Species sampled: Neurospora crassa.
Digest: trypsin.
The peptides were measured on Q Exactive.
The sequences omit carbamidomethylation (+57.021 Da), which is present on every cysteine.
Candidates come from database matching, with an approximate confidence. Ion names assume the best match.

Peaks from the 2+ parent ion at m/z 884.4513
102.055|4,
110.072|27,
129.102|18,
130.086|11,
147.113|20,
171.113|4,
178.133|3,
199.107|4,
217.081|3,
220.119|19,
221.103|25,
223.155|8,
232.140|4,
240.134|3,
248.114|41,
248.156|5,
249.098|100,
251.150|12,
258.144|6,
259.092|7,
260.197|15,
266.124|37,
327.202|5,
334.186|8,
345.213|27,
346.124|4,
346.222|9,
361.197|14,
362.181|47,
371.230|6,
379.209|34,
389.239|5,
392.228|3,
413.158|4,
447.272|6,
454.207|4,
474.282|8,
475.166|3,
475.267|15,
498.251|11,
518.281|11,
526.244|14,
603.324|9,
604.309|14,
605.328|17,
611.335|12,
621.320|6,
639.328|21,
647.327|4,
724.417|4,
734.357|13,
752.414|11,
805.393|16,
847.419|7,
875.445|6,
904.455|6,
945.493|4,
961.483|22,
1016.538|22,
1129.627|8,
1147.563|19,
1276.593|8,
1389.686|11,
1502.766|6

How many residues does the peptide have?
15 amino acid residues.

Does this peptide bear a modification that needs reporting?
Negative.

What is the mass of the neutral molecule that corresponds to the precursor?
1766.888 Da [(m/z − 1.00728) × 2].

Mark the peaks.
y(1)+ +K 147.113; y(2)+ +L 260.197; y(3)+ +E 389.239; y(4)+ +E 518.281; y(5)+ +E 647.327; y(6)+ +S 734.357; y(7)+ +A 805.393; y(8)+ +V 904.455; y(9)+ +G 961.483; y(10)+ +W 1147.563; y(11)+ +E 1276.593; y(12)+ +L 1389.686; y(13)+ +I 1502.766; b(2)+ +QH 266.124; b(3)+ +I 379.209; y(1)-H2O+ 129.102; y(1)-NH3+ 130.086; y(3)-H2O+ 371.230; b(2)-H2O+ 248.114; b(2)-NH3+ 249.098; b(3)-H2O+ 361.197; b(3)-NH3+ 362.181; b(4)-H2O+ 474.282; b(4)-NH3+ 475.267; b(5)-H2O+ 603.324; b(5)-NH3+ 604.309; b(8)-H2O+ 945.493; b(9)-H2O+ 1016.538; precursor-H2O++ 875.445; internal VA 171.113; internal SE 217.081; internal HI-CO 223.155; internal VAS-H2O 240.134; internal HI 251.150; internal VAS 258.144; internal EE 259.092; internal SEE 346.124; internal SEEE 475.166; imm E 102.055; imm H 110.072

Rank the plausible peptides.
QHILEWGVASEEELK - confident

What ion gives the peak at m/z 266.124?
The peak at m/z 266.124 is b(2)+: the first 2 residues (QH), charge 1+.